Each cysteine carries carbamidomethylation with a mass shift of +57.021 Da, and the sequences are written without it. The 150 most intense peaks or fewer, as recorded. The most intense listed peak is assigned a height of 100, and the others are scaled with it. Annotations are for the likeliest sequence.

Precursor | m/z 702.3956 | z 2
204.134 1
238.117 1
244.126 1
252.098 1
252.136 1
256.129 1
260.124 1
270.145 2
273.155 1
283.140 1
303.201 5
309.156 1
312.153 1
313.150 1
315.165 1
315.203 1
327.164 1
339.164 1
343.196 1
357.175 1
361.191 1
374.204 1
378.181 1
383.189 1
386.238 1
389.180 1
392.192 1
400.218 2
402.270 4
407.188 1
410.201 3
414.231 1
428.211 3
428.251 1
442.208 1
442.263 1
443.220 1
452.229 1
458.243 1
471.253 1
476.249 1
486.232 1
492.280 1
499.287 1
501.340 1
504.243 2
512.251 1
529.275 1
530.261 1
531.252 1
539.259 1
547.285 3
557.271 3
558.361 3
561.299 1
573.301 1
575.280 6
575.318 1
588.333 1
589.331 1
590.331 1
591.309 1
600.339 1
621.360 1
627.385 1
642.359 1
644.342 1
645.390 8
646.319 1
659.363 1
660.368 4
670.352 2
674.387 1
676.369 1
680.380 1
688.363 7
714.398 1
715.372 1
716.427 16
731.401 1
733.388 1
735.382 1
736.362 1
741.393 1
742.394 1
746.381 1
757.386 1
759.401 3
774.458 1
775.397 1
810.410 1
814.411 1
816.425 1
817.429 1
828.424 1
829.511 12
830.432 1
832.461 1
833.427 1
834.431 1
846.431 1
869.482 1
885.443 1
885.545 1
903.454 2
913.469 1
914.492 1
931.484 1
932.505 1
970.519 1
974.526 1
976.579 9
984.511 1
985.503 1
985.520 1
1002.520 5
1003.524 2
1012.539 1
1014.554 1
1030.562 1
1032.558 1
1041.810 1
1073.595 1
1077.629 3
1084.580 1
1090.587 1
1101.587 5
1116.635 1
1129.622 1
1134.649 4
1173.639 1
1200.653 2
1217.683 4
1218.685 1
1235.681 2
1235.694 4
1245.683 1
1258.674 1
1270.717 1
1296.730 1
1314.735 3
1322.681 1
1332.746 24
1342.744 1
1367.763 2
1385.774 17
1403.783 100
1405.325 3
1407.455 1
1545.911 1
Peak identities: 204.134 [y2] | 238.117 [int. PTG-18] | 244.126 [int. SGV] | 252.136 [b3-18] | 256.129 [int. PTG] | 260.124 [int. TGT] | 270.145 [b3] | 303.201 [y3] | 309.156 [b4-18] | 315.165 [int. ASGV] | 327.164 [b4] | 343.196 [int. SGVV] | 357.175 [int. PTGT] | 400.218 [a5] | 402.270 [y4] | 407.188 [int. TGTF] | 410.201 [b5-18] | 428.211 [b5] | 501.340 [y5] | 504.243 [int. PTGTF] | 547.285 [a6] | 557.271 [b6-18] | 558.361 [y6] | 575.280 [b6] | 627.385 [y7-18] | 645.390 [y7] | 660.368 [a7] | 670.352 [b7-18] | 688.363 [b7] | 716.427 [y8] | 731.401 [a8] | 741.393 [b8-18] | 759.401 [b8] | 828.424 [b9-18] | 829.511 [y9] | 846.431 [b9] | 885.443 [b10-18] | 903.454 [b10] | 974.526 [a11] | 976.579 [y10] | 984.511 [b11-18] | 985.520 [b11-18 isotope] | 1002.520 [b11] | 1003.524 [b11 isotope] | 1073.595 [a12] | 1077.629 [y11] | 1101.587 [b12] | 1116.635 [y12-18] | 1134.649 [y12] | 1200.653 [b13] | 1217.683 [y13-18] | 1218.685 [y13-18 isotope] | 1235.694 [y13] | 1314.735 [y14-18] | 1332.746 [y14] | 1403.783 [prec]
Possible peptides: {"APTGTFIASGVVVGK": "very strong, 99%"}
Modified residues: none; Precursor mass error: -3.8 ppm; Share of listed intensity explained: 82%; Source protein: Glutamyl endopeptidase (sspA, P0C1U8); Location: 97-111; Measured neutral mass: 1402.777 Da

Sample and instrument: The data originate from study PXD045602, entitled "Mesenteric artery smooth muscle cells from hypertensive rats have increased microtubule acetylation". Organism(s): Rattus norvegicus. Peptides were generated by digestion with trypsin. The measurements were made on timsTOF Pro. Processing: isotope clusters collapsed and converted to charge 1; other peaks left as measured.